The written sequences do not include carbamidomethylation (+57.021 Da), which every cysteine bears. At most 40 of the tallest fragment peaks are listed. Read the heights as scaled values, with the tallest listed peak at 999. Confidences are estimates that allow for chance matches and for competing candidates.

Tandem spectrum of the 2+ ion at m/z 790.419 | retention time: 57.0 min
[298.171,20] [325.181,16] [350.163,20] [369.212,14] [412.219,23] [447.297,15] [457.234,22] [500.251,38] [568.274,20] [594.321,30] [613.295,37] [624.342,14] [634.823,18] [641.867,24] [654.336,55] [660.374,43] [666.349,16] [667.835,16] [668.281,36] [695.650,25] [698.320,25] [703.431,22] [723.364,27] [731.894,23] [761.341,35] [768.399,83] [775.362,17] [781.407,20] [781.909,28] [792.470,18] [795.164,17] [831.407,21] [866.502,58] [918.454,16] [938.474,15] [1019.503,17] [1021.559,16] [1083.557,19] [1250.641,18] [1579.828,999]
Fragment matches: 703.43 -> y6, 866.50 -> y7 +Y, 634.82 -> y10++ +WDT, 613.30 -> b5, 1250.64 -> y10-H2O, 781.41 -> parent-H2O++, 781.91 -> parent-NH3++, 1579.83 -> parent
ID: TPIWDTYKEIVSK
Match confidence: 70%
Could also be: nothing close

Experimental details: Proteolytic enzyme: trypsin.